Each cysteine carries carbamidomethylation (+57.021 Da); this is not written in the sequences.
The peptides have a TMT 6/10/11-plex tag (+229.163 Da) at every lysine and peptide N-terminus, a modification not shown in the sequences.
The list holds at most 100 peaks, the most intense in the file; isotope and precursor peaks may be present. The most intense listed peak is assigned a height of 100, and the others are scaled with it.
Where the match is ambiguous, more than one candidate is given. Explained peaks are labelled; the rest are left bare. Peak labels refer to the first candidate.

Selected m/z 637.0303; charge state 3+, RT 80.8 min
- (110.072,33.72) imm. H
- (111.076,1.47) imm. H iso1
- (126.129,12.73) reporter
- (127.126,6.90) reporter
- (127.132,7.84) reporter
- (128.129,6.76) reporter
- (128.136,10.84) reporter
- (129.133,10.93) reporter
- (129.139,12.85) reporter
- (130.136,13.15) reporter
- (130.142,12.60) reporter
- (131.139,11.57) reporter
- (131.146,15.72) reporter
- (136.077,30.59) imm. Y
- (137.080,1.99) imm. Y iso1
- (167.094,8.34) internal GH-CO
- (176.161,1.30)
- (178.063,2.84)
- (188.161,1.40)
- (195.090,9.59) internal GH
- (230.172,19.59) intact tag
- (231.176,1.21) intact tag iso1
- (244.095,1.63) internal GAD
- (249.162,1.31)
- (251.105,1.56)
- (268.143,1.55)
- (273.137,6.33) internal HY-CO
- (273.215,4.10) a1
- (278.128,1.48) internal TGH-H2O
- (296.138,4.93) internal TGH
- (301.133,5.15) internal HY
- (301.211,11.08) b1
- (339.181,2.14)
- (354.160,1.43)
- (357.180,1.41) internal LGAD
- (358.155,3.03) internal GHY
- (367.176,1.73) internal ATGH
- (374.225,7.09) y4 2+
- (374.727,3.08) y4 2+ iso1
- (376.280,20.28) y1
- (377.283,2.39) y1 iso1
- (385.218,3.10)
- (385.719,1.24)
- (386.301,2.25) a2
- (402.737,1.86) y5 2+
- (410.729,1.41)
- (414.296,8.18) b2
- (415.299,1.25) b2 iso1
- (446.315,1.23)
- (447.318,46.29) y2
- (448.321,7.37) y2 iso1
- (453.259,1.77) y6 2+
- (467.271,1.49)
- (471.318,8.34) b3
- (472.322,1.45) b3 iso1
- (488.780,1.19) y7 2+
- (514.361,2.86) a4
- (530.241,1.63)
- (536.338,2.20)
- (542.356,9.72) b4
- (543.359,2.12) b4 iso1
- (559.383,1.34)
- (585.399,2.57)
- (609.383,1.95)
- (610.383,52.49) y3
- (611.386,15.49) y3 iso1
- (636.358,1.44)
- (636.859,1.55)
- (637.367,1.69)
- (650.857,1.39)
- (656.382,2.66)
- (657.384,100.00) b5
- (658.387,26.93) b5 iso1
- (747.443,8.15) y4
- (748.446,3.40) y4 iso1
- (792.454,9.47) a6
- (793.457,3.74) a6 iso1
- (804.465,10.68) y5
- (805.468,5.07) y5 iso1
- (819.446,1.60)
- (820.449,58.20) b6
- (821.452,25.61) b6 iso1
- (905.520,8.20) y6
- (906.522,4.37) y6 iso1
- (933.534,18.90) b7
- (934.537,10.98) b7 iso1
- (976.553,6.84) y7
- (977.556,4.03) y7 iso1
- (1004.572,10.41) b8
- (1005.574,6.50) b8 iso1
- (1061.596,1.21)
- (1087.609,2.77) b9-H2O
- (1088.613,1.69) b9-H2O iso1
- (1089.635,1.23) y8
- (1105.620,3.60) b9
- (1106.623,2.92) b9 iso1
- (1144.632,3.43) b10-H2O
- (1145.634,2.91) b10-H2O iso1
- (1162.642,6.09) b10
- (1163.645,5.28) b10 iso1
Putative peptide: ALGADYLATGHYAK (99%)
Elemental formula: C82[13C]8H139N19[15N]2O24
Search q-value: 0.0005
Source protein: tRNA-specific 2-thiouridylase MnmA (mnmA, Q24US9)
Location: 120-133
Residues whose order the peaks leave open: none

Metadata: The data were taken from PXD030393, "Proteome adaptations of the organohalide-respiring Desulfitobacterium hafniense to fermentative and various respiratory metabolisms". The sample was taken from Desulfitobacterium hafniense DCB-2. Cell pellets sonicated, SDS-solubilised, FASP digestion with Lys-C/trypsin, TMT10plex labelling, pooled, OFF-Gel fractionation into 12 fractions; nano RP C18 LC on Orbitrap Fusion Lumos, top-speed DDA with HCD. Experimental condition: strain: DCB-2; material: cells; extract: OFF-Gel peptide fraction; fraction: 09. Digestion enzyme: trypsin. The measurements used Orbitrap Fusion Lumos as the mass spectrometer and HCD for fragmentation.